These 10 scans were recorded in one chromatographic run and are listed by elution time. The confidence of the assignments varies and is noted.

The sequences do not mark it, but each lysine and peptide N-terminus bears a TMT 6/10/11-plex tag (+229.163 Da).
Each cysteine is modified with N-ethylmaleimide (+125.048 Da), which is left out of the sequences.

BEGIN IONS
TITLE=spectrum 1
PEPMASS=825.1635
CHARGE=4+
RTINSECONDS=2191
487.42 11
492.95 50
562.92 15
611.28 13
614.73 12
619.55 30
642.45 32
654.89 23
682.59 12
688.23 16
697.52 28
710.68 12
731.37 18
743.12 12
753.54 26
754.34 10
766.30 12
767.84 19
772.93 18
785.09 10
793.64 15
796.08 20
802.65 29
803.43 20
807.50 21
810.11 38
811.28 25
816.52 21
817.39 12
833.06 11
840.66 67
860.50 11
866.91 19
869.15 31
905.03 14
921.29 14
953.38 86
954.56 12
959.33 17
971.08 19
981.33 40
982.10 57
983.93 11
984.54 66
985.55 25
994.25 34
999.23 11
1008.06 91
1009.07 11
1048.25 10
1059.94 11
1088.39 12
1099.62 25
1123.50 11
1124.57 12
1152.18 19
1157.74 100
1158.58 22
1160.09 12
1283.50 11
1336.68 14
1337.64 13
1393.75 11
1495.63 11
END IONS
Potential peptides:
1. GPQGLQGQQGGVGPAGPP(+15.99)GEP(+15.99)GEP(+15.99)GPMGPIGSR | 20%
2. GPQGLQGQQGGVGPAGPP(+15.99)GEP(+15.99)GEPGPM(+15.99)GPIGSR | 10%
The doubt is over which residue is modified.
Assignments (best match): y10 2+ at 492.95; b11 2+ at 619.55; y13 2+ at 642.45; b5 at 682.59; b16 2+ at 810.11; y17 2+ at 840.66; y18 2+ at 869.15; y20 2+ at 953.38; y21 2+ at 981.33; y10 at 984.54; y10 13C at 985.55; b20-H2O 2+ at 999.23; b20 2+ at 1008.06; y23 2+ at 1059.94; y24 2+ at 1088.39; b9 at 1123.50; y25 2+ at 1152.18; b23 2+ at 1157.74; y13 at 1283.50; b12 at 1336.68; b12 13C at 1337.64; b13 or y30 2+ at 1393.75

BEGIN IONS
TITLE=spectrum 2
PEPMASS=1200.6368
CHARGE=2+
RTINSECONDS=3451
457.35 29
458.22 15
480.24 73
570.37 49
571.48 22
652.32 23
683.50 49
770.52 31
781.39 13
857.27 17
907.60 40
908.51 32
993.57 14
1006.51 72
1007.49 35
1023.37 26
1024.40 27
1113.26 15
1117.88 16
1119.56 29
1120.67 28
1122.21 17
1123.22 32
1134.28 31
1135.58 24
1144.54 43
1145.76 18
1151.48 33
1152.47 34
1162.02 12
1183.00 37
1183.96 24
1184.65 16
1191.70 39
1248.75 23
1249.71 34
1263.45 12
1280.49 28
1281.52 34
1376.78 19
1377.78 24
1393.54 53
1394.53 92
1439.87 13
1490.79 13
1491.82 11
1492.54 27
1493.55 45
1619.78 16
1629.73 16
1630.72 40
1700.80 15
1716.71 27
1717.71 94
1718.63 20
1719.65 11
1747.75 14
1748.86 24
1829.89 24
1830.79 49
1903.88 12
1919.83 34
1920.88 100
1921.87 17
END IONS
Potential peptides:
1. AVGLISHVLEQNQEGDAAYR isolated at M+1 | 65%
2. AVGLISHVLEQNQ(+0.98)EGDAAYR | 15%
3. AVGLISHVLEQN(+0.98)QEGDAAYR | 10%
4. AVGLISHVLEQ(+0.98)NQEGDAAYR | 5%
The 1 Da shift has two readings: isotope or deamidation.
Assignments (best match): b3 at 457.35; y4 at 480.24; b4 at 570.37; b4 13C at 571.48; y6 at 652.32; b5 at 683.50; b6 at 770.52; y7 at 781.39; b7 at 907.60; b8 at 1006.51; b8 13C at 1007.49; y9 at 1023.37; b19 2+ at 1113.26; b9 at 1119.56; y10 at 1151.48; b10 at 1248.75; y11-NH3 at 1263.45; y11 at 1280.49; b11 at 1376.78; y12 at 1393.54; b12 at 1490.79; b12 13C at 1491.82; y13 at 1492.54; y14 at 1629.73; y15 at 1716.71; b14 at 1747.75; y16 at 1829.89; b16 at 1919.83

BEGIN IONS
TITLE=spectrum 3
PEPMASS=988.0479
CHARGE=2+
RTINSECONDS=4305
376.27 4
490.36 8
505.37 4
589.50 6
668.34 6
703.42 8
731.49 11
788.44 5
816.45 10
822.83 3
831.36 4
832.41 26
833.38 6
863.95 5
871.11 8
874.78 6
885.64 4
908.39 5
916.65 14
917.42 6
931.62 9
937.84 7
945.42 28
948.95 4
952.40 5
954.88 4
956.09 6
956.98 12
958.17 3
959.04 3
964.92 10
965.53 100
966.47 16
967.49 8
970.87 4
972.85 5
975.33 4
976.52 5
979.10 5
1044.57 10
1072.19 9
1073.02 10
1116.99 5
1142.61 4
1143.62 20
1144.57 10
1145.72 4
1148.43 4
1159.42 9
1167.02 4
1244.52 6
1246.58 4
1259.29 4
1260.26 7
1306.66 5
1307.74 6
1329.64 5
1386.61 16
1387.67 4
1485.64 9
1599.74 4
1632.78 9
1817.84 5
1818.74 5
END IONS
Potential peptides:
1. IFVGGLS(+27.99)PDTPEEK | 90%
Assignments: y1 at 376.27; b2 at 490.36; y2 at 505.37; b3 at 589.50; b5 at 703.42; y4 at 731.49; a6 at 788.44; b6 at 816.45; y5 at 832.41; y5 13C at 833.38; b7 at 931.62; p-H2O 2+ at 979.10; y7 at 1044.57; y8-NH3 at 1142.61; b9 at 1143.62; b9 13C at 1144.57; y8 at 1159.42; b10 at 1244.52; y10 at 1329.64; y11 at 1386.61; y11 13C at 1387.67; y12 at 1485.64; b13 at 1599.74; y13 at 1632.78

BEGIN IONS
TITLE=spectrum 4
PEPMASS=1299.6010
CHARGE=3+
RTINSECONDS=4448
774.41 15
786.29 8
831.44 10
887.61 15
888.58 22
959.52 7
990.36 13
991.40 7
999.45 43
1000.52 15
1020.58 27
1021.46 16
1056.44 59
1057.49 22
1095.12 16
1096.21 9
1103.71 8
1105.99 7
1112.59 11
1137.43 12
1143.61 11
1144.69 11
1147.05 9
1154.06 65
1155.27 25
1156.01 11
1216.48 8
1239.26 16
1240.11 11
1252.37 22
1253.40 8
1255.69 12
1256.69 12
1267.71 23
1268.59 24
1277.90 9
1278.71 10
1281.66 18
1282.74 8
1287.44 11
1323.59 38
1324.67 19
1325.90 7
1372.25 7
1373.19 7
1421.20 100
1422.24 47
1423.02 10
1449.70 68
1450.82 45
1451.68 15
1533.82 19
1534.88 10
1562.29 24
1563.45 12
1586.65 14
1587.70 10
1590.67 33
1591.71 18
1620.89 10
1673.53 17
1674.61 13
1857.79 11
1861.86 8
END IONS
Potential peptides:
1. GSQGSQGPAGPP(+15.99)GPP(+15.99)GPP(+15.99)GPP(+15.99)GVSGGGYDFGFEGDFYR | 25%
2. GSQGSQGPAGP(+15.99)PGPP(+15.99)GPP(+15.99)GPP(+15.99)GVSGGGYDFGFEGDFYR | 5%
The doubt is over which residue is modified.
Assignments (best match): b6 at 774.41; y6 at 786.29; b7 at 831.44; y8 at 990.36; y8 13C at 991.40; b9 at 999.45; b9 13C at 1000.52; y19 2+ at 1020.58; b10 at 1056.44; b10 13C at 1057.49; b23-H2O 2+ at 1103.71; b23 2+ at 1112.59; y9 at 1137.43; b24-H2O 2+ at 1147.05; y22 2+ at 1154.06; b24 2+ at 1156.01; y24 2+ at 1239.26; y10 at 1252.37; y10 13C at 1253.40; y25 2+ at 1287.44; b13 at 1323.59; b13 13C at 1324.67; y28 2+ at 1421.20; y29 2+ at 1449.70; y31 2+ or b15 at 1533.82; y32 2+ at 1562.29; y14 at 1586.65; y14 13C at 1587.70; b16 at 1590.67; b16 13C at 1591.71; b33 2+ at 1620.89; y15 at 1673.53; y15 13C at 1674.61; b19 at 1857.79; b37 2+ at 1861.86

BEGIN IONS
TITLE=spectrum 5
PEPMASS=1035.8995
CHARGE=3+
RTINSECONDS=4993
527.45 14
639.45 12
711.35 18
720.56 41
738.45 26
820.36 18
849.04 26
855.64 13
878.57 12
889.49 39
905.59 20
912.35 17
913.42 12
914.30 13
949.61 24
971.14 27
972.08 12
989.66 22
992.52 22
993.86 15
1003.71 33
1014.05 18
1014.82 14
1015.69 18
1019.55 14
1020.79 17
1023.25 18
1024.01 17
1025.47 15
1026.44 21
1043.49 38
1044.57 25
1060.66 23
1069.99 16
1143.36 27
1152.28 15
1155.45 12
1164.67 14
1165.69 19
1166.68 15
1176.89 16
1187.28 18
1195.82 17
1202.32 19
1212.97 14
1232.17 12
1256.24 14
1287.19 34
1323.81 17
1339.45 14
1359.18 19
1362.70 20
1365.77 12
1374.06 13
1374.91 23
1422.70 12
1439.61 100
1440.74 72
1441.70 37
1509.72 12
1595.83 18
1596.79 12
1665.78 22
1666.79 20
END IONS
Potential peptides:
1. QPIAVSSMPQQIGVPTSSLTQVVHSAGR isolated at M+1 | 75%
2. QPIAVSSMPQQIGVPTSSLTQ(+0.98)VVHSAGR | 5%
The 1 Da shift has two readings: isotope or deamidation.
Assignments (best match): b4 at 639.45; y14 2+ at 720.56; b5 at 738.45; b7 at 912.35; b7 13C at 913.42; b18 2+ at 1019.55; b8-H2O at 1025.47; b8-NH3 at 1026.44; b8 at 1043.49; b8 13C at 1044.57; y27 2+ at 1374.06; y14 at 1439.61; y14 13C at 1440.74; b12 at 1509.72; y16 at 1595.83; y16 13C at 1596.79; b14 at 1665.78; b14 13C at 1666.79

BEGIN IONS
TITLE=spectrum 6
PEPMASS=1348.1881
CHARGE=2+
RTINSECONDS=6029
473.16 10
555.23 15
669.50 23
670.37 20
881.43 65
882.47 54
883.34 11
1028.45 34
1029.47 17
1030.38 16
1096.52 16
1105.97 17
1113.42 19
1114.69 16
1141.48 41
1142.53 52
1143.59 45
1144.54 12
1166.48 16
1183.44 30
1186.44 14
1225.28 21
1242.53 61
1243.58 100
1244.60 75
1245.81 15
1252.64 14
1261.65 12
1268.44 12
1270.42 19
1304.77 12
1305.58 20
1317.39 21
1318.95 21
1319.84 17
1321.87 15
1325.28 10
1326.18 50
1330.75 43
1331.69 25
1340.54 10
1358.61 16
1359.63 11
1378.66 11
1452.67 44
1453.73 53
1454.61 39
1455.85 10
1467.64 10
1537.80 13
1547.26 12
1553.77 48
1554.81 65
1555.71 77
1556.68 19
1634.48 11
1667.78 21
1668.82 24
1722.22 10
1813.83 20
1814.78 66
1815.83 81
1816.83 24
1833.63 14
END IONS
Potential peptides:
1. THSNPDFLPVDNCLQSVLGQR isolated at M+1 | 60%
2. THSNPDFLPVDNCLQ(+0.98)SVLGQR | 15%
3. THSNPDFLPVDN(+0.98)CLQSVLGQR | 5%
4. THSNPDFLPVDNCLQSVLGQ(+0.98)R | 5%
The 1 Da shift has two readings: isotope or deamidation.
Assignments (best match): y4 at 473.16; b3 at 555.23; b10 2+ or b4 at 669.50; b6 at 881.43; b7 at 1028.45; b7 13C at 1029.47; b8 at 1141.48; y10 at 1242.53; y11-NH3 at 1340.54; b11 at 1452.67; y13 at 1553.77; y15 at 1813.83

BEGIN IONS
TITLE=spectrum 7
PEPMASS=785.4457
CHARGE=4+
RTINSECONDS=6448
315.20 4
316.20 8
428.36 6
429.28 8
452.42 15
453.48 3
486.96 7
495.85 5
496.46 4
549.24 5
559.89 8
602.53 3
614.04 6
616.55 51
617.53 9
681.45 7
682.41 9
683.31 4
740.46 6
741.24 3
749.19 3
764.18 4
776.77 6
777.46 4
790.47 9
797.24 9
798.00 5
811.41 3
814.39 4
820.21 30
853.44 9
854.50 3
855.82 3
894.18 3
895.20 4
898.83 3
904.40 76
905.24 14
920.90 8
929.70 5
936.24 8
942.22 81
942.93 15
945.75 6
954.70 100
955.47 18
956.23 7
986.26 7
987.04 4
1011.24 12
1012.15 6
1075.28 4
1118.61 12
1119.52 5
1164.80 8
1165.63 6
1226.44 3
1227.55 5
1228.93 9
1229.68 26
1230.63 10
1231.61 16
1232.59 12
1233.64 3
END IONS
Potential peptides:
1. ATFLQISQIPQENSAIKEPGVLPAQ(+0.98) | 50%
2. ATFLQISQIPQEN(+0.98)SAIKEPGVLPAQ | 20%
3. ATFLQISQIPQ(+0.98)ENSAIKEPGVLPAQ | 5%
The doubt is over which residue is modified.
Assignments (best match): y3 at 316.20; y4 at 429.28; b6 2+ at 452.42; b3 at 549.24; b8 2+ at 559.89; b9 2+ at 616.55; y7 at 682.41; y7 13C at 683.31; y13 2+ at 777.46; b5 at 790.47; y8 at 811.41; b15 2+ at 929.70; y16 2+ at 954.70; y17 2+ at 1011.24; y18 2+ at 1075.28; b8 or y19 2+ at 1118.61; b17 2+ at 1164.80; b18 2+ at 1229.68; b9 at 1231.61; b9 13C at 1232.59

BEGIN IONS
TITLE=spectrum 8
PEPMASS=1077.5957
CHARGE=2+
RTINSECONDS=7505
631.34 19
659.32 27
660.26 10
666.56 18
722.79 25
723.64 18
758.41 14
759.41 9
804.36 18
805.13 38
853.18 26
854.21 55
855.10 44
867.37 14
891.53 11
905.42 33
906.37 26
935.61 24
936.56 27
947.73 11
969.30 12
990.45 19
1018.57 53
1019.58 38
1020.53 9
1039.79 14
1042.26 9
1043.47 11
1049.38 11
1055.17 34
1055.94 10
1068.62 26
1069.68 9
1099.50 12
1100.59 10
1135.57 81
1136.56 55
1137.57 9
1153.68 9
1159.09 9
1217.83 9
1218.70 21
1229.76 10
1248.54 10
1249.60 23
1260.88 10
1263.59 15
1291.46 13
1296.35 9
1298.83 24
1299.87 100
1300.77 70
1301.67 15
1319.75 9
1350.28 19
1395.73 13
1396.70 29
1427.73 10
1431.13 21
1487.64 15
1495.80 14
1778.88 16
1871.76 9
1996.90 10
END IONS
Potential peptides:
1. EGNEVFLPFTWVEK isolated at M+1 | 60%
Assignments: a4 at 631.34; b4 at 659.32; b4 13C at 660.26; b5 at 758.41; y5 at 891.53; b6 at 905.42; b7 at 1018.57; b7 13C at 1019.58; y7 at 1135.57; y7 13C at 1136.56; y8 at 1248.54; y9 at 1395.73

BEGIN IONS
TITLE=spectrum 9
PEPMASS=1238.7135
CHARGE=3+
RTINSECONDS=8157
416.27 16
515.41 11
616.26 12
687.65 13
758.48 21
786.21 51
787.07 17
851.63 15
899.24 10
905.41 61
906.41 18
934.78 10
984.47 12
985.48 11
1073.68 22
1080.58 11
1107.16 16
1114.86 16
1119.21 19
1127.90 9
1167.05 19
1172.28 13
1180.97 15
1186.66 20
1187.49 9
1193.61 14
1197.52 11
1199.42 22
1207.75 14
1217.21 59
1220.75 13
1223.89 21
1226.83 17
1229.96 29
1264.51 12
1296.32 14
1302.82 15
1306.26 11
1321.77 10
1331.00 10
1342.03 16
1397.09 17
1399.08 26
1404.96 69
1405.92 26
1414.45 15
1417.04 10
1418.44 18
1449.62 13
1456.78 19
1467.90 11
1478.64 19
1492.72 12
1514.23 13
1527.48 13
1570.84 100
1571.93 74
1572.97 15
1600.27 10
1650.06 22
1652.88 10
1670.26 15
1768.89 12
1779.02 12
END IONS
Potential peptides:
1. ADVTAAFPALGTDQISELIPGKEELNVVK isolated at M+1 | 65%
2. ADVTAAFPALGTDQISELIPGKEELN(+0.98)VVK | 25%
The 1 Da shift has two readings: isotope or deamidation.
Assignments (best match): b2 at 416.27; b3 at 515.41; b4 at 616.26; b6 at 758.48; y10 2+ at 786.21; b7 at 905.41; b7 13C at 906.41; b8-H2O at 984.47; b9 at 1073.68; y16 2+ at 1127.90; b10 at 1186.66; b10 13C at 1187.49; y19 2+ at 1264.51; y22 2+ at 1404.96; y8 at 1417.04; y23 2+ at 1478.64; y24 2+ at 1514.23; y10 at 1570.84; y10 13C at 1571.93; y26 2+ at 1600.27

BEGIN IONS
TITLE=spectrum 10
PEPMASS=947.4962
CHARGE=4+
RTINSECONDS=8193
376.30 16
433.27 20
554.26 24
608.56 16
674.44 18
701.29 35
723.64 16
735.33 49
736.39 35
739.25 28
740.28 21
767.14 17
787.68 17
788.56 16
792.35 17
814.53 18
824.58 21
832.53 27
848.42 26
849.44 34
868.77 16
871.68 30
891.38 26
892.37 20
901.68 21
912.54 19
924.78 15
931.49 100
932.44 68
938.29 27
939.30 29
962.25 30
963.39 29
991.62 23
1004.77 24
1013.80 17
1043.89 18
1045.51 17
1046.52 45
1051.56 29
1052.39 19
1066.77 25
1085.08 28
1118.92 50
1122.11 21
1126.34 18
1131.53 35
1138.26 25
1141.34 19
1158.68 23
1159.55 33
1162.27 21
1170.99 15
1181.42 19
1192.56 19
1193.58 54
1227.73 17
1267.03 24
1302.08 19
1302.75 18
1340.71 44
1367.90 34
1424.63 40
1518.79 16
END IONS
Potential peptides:
1. SLVEASSSGVSVLSLCEKGDAMIM(+15.99)EETGK isolated at M+1 | 90%
Assignments: y1 at 376.30; y2 at 433.27; b14 2+ at 767.14; y5 at 792.35; b15-H2O 2+ at 814.53; y6 at 939.30; y22 3+ at 962.25; y25 3+ at 1043.89; y16-H2O 2+ at 1162.27; y16 2+ at 1170.99; y17 2+ at 1227.73; b20 2+ at 1267.03; b21 2+ at 1302.08; b22 2+ at 1367.90; b23 2+ at 1424.63

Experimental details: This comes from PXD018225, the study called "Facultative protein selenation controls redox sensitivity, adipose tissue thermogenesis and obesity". Source organism: Mus musculus. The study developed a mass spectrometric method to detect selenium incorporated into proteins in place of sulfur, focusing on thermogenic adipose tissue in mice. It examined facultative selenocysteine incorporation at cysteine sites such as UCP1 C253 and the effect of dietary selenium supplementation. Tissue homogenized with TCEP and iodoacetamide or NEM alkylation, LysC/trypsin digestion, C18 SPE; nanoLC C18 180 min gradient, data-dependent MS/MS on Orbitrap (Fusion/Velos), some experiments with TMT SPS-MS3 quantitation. Cleavage enzyme: trypsin. Mass spectrometer LTQ Orbitrap Velos, fragmentation CID. The fragment scans are low resolution (about ±0.5 m/z).